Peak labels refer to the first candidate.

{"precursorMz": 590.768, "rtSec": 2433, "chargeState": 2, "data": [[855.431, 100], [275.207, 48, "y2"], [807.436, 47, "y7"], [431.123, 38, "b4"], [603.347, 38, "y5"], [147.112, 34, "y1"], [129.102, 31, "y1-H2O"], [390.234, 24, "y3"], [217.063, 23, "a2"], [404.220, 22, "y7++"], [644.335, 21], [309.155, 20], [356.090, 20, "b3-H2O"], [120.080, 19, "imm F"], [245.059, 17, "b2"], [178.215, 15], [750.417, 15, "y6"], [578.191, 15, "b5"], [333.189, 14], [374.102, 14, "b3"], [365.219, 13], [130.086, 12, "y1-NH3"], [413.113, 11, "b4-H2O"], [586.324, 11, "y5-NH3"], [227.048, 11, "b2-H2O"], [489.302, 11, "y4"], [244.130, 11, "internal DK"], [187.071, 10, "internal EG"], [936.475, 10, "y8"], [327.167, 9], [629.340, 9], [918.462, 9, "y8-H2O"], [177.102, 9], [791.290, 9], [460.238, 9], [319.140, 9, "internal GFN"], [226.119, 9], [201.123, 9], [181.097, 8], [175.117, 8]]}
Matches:
1) C(+39.99)TEGFNVDKK (moderate)
Neutral mass: 1179.521 Da

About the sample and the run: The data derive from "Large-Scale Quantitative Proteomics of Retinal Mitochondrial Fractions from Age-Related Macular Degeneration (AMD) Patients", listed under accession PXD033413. The sample under study is from Homo sapiens. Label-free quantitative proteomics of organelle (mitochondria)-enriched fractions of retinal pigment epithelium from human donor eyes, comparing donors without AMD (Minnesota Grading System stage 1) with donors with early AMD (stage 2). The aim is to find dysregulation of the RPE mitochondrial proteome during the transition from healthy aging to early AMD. The sample: material: retinal pigment epithelium, organelle-enriched fraction; clinical group: early AMD (Minnesota Grading System stage 2). Enzymatic digestion was performed using trypsin. Analysis was carried out on Orbitrap Fusion Lumos.